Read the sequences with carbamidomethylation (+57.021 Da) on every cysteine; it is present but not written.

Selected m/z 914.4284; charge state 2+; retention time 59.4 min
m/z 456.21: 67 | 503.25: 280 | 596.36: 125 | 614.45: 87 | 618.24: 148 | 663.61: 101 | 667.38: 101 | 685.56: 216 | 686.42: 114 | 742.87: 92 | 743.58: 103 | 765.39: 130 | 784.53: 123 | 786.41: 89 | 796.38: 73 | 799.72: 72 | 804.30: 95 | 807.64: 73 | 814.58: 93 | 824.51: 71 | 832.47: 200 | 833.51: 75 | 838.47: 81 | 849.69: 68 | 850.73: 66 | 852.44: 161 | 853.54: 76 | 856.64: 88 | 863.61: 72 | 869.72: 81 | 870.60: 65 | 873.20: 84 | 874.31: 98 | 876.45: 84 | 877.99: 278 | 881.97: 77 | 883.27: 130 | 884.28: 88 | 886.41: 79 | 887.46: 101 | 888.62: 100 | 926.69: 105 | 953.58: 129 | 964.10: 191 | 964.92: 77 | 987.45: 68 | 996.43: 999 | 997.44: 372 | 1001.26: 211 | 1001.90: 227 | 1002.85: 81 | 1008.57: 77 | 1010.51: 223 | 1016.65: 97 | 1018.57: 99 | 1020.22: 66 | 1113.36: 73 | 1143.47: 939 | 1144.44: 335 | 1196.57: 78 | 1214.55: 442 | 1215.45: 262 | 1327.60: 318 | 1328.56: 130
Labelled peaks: 503.25: y5; 618.24: y6 +D; 765.39: y7 +F; 852.44: y8 +S; 996.43: y10 +SG; 1143.47: y11 +F; 1214.55: y12 +A; 1327.60: y13 +L; 614.45: b7; 832.47: b9 +AF; 1196.57: y12-H2O; 596.36: b7-H2O; 667.38: b8-H2O; 833.51: b9 iso1; 853.54: y8 iso1; 997.44: y10 iso1; 1144.44: y11 iso1; 1215.45: y12 iso1; 1328.56: y13 iso1
First choice: ASGGDILAFSGSFDAGAER (0.90)
Mods: none
Calculated mass: 1826.8435 Da
Error: -0.7 ppm
Cleavages seen: 8 of 18
Measured neutral mass: 1826.842 Da
Order taken from the database: A1-I6, S10-G11, A15-R19

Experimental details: Organism(s): Trypanosoma cruzi Dm28c. The peptides come from proteins digested with trypsin. Mass spectrometer: LTQ Orbitrap XL ETD. MS2 resolution: low (0.5 m/z tolerance).